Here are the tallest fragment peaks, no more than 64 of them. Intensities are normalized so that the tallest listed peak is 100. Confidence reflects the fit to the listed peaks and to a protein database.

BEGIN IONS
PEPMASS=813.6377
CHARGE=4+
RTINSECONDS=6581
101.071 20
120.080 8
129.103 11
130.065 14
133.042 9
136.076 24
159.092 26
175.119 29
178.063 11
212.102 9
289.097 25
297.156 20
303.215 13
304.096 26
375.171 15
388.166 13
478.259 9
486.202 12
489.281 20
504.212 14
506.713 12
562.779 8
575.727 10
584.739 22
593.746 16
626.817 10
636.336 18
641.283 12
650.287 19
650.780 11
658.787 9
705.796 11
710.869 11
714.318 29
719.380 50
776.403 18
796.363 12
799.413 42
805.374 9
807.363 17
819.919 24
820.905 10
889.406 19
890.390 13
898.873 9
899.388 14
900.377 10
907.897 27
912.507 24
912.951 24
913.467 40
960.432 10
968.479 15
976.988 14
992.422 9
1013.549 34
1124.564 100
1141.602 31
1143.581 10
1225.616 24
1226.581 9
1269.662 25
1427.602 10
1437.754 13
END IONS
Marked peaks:
175.119,y1 +R
303.215,y2 +K
489.281,y4 +GE
799.413,y6 +YF
1013.549,y8 +TL
1141.602,y9 +Q
1269.662,y10 +Q
1437.754,y12 +PA
719.380,y12^2
776.403,y13^2 +N
819.919,y14^2 +S
912.951,y15^2 +W
976.988,y16^2 +Q
289.097,b2 +C[Carbamidomethyl]Q
388.166,b3 +V
506.713,b8^2
593.746,b10^2 +SS
650.287,b11^2 +L
714.318,b12^2 +Q
807.363,b13^2 +W
907.897,b15^2 +SN
626.817,y10-NH3^2
710.869,y12-NH3^2
968.479,y16-NH3^2
584.739,b10-H2O^2
641.283,b11-H2O^2
899.388,b15-NH3^2
133.042,a1
212.102,internal NP
297.156,internal PAQ
101.071,imm. Q
120.080,imm. F
136.076,imm. Y
159.092,imm. W
Candidate sequences:
* C[Carbamidomethyl]QVKDHEDSSLQWSNPAQQTLYFGEKR	secure
Mods: carbamidomethylation on C1
Monoisotopic mass: 3250.5102 Da
Precursor mass error: +3.5 ppm
Bond coverage: 16 of 26
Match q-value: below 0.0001
From protein: Cell adhesion molecule 3 (CADM3, Q8N126)
Location: 50-76
Order taken from the database: C1-Q2, K4-D8, P16-A17, T20-L21, Y22-F23, G24-E25
Probable co-eluting peptide: MGDVTPEGTYVSPFK, charge 2, m/z 814.39; its peaks: b3 304.096, b5 504.212, y10 1124.564, y11 1225.616

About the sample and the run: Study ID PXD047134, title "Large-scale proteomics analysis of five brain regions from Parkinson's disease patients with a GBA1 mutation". Source organism: Homo sapiens. Non-targeted proteomics of post-mortem brain tissue from Parkinson's disease patients with a GBA1 mutation, idiopathic Parkinson's disease patients and matched controls. The study asks how protein levels and pathways differ between these groups across five brain regions. Sample conditions: material: brain tissue; clinical group: idiopathic Parkinson's disease. Cleaved with trypsin. Measured on Q Exactive HF (HCD).